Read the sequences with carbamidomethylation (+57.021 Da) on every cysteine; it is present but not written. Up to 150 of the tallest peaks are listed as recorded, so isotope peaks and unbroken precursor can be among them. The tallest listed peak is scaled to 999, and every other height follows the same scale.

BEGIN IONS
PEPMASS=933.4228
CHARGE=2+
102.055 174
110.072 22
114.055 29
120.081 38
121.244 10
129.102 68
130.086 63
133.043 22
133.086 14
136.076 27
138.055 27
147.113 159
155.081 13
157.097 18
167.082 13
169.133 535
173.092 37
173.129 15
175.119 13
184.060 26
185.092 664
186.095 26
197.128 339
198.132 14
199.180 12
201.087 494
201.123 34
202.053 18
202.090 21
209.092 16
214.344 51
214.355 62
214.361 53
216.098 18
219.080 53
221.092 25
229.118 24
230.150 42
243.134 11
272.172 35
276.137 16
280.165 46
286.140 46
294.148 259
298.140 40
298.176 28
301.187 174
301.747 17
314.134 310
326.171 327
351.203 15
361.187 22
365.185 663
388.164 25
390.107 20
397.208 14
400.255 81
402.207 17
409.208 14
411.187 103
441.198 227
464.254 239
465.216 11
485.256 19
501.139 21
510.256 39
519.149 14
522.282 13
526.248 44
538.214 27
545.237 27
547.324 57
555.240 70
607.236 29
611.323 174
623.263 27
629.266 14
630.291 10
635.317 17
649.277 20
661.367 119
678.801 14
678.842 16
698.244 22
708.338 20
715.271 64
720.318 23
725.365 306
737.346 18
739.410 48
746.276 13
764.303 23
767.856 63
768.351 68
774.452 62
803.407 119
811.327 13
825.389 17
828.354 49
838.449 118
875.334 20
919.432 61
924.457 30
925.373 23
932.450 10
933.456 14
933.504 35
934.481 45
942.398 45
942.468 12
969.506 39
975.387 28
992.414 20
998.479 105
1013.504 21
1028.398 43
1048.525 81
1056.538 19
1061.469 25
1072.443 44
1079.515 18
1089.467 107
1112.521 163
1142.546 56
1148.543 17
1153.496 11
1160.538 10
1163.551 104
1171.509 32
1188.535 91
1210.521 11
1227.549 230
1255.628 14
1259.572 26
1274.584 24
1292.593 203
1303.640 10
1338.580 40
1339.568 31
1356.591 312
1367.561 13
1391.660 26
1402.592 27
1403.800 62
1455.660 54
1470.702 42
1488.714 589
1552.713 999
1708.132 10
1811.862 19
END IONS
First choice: (ac)-AAEPVEDNCINFVAM(ox)K
Estimated confidence: 0.99
PTMs: acetylation on the N-terminus and oxidation on M15
Formula: C79H124N20O28S2
Theoretical neutral mass: 1864.8335 Da
Matched intensity: 81%
Protein: Interleukin-18 (IL18, Q14116)
Position in protein: 2-17
Taxon: Homo sapiens
Measured neutral mass: 1864.831 Da
Annotated peaks: immonium E at 102.055 | b1 at 114.055 | immonium F at 120.081 | y1-H2O at 129.102 | y1-NH3 at 130.086 | immonium C(cam) at 133.043 | y1 at 147.113 | a2 at 157.097 | b2-H2O at 167.082 | int. PV-CO at 169.133 | int. AE-CO at 173.092 | b2 at 185.092 | b2 M+1 at 186.095 | int. PV at 197.128 | int. PV M+1 at 198.132 | int. AE at 201.087 | int. VE-CO at 201.123 | int. AE M+1 at 202.090 | int. AM(ox) at 219.080 | int. VE at 229.118 | y2-CH4SO at 230.150 | y2-H2O at 276.137 | a3 at 286.140 | y2 at 294.148 | int. AEP at 298.140 | y3-CH4SO at 301.187 | b3 at 314.134 | int. EPV at 326.171 | int. NFV at 361.187 | y3 at 365.185 | int. NCI at 388.164 | int. DNC at 390.107 | int. AEPV at 397.208 | y4-CH4SO at 400.255 | b4 at 411.187 | int. PVED at 441.198 | y4 at 464.254 | int. FVAM(ox) at 465.216 | b5 at 510.256 | int. EDNC at 519.149 | y5-CH4SO at 547.324 | int. PVEDN at 555.240 | y5 at 611.323 | y6-CH4SO at 661.367 | y11++ at 678.801 | y6-NH3 at 708.338 | int. PVEDNC at 715.271 | y6 at 725.365 | y13-H2O++ at 767.856 | y13-NH3++ at 768.351 | y7-CH4SO at 774.452 | y7 at 838.449 | y8-CH4SO at 934.481 | y8 at 998.479 | b9 at 1028.398 | y9-CH4SO at 1048.525 | y9 at 1112.521 | y10-CH4SO at 1163.551 | y10-NH3 at 1210.521 | y10 at 1227.549 | y11-CH4SO at 1292.593 | y11-H2O at 1338.580 | y11 at 1356.591 | y12-CH4SO at 1391.660 | b12 at 1402.592 | y12 at 1455.660 | y13-CH4SO at 1488.714 | y13 at 1552.713

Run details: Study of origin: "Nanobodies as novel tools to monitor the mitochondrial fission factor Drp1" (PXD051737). The origin of the sample is Homo sapiens. Enzymatic digestion was performed using trypsin. The spectra were recorded on Q Exactive HF. The peak lists were processed by MaxQuant, which moves fragments of known charge to their 1+ m/z.